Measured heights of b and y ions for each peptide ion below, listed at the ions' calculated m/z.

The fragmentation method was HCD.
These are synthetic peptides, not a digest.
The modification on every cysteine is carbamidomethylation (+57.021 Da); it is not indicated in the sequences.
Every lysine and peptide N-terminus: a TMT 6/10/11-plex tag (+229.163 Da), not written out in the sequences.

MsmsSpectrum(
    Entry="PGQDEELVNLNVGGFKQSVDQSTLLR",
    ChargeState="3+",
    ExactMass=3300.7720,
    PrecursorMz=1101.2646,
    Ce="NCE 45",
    ms2={175.119: (410, "y1"), 288.203: (50, "y2"), 384.244: (130, "b2"), 401.287: (80, "y3"), 502.335: (40, "y4"), 512.303: (190, "b3"), 589.367: (80, "y5"), 627.330: (590, "b4"), 717.425: (650, "y6"), 756.373: (350, "b5"), 832.452: (80, "y7"), 885.415: (1000, "b6"), 931.521: (40, "y8"), 932.528: (30, "y15++"), 998.499: (520, "b7"), 1018.553: (90, "y9"), 1097.568: (200, "b8"), 1146.611: (60, "y10"), 1211.611: (200, "b9"), 1324.695: (30, "b10"), 1438.738: (40, "b11"), 1764.981: (20, "y14")}
)

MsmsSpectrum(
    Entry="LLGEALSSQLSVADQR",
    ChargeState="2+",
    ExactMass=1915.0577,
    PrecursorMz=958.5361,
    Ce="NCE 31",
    ms2={175.119: (350, "y1"), 303.178: (1000, "y2"), 343.254: (340, "b1"), 456.338: (250, "b2"), 489.242: (70, "y4"), 513.360: (80, "b3"), 642.402: (210, "b4"), 713.440: (140, "b5"), 826.524: (180, "b6"), 913.556: (100, "b7"), 916.485: (70, "y8"), 1003.517: (70, "y9"), 1090.549: (180, "y10"), 1128.646: (70, "b9"), 1203.633: (110, "y11"), 1241.730: (180, "b10"), 1274.670: (180, "y12"), 1328.762: (90, "b11"), 1403.713: (60, "y13"), 1460.734: (230, "y14"), 1573.818: (110, "y15"), 1613.895: (210, "b14"), 1741.953: (60, "b15")}
)

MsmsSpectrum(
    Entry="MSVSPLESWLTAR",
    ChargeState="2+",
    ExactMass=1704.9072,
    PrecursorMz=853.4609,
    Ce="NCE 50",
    ms2={175.119: (780, "y1"), 246.156: (190, "y2"), 347.204: (100, "y3"), 361.211: (790, "b1"), 448.243: (1000, "b2"), 460.288: (60, "y4"), 547.311: (470, "b3"), 634.343: (780, "b4"), 646.367: (40, "y5"), 731.396: (30, "b5"), 733.399: (80, "y6"), 844.480: (130, "b6"), 862.442: (20, "y7"), 973.523: (100, "b7"), 1060.555: (20, "b8"), 1072.579: (20, "y9"), 1159.611: (10, "y10")}
)

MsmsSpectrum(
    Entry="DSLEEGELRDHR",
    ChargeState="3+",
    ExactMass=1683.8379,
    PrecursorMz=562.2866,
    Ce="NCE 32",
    ms2={175.119: (130, "y1"), 312.178: (640, "y2"), 345.197: (20, "b1"), 348.699: (70, "y5++"), 432.229: (10, "b2"), 441.731: (40, "y7++"), 506.252: (30, "y8++"), 545.313: (20, "b3"), 629.827: (30, "b9++"), 670.831: (20, "y11++"), 674.356: (60, "b4"), 687.341: (1000, "b10++"), 755.870: (100, "b11++"), 803.398: (50, "b5"), 860.420: (10, "b6"), 989.462: (50, "b7")}
)

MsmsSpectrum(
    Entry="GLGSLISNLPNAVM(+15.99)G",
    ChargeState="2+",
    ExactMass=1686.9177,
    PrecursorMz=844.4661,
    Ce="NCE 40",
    ms2={223.075: (430, "y2"), 287.192: (110, "b1"), 322.143: (90, "y3"), 393.180: (20, "y4"), 400.276: (150, "b2"), 457.297: (130, "b3"), 544.329: (550, "b4"), 604.276: (80, "y6"), 657.413: (1000, "b5"), 770.497: (550, "b6"), 857.529: (340, "b7"), 971.572: (810, "b8"), 1084.656: (240, "b9"), 1295.752: (20, "b11"), 1366.789: (20, "b12")}
)

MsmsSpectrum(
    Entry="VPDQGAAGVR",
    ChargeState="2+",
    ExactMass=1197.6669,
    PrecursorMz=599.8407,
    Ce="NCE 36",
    ms2={175.119: (150, "y1"), 274.187: (10, "y2"), 329.239: (590, "b1"), 331.209: (20, "y3"), 402.246: (20, "y4"), 435.725: (40, "y9++"), 530.305: (40, "y6"), 541.318: (240, "b3"), 658.363: (550, "y7"), 669.377: (20, "b4"), 726.398: (40, "b5"), 773.390: (50, "y8"), 797.435: (60, "b6"), 868.473: (40, "b7"), 870.443: (1000, "y9"), 925.494: (100, "b8"), 1024.562: (40, "b9")}
)

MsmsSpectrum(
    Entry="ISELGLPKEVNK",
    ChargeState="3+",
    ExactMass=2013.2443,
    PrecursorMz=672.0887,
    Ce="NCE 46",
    ms2={343.254: (470, "b1"), 376.276: (300, "y1"), 430.286: (310, "b2"), 490.319: (340, "y2"), 538.347: (20, "y5++"), 559.329: (810, "b3"), 586.874: (270, "y6++"), 589.387: (270, "y3"), 648.918: (40, "b8++"), 671.927: (30, "y8++"), 672.413: (450, "b4"), 713.440: (50, "b9++"), 718.430: (230, "y4"), 729.434: (1000, "b5"), 762.974: (10, "b10++"), 819.995: (10, "b11++"), 836.506: (20, "y11++"), 842.518: (350, "b6"), 1075.688: (40, "y5"), 1172.740: (140, "y6"), 1342.846: (20, "y8")}
)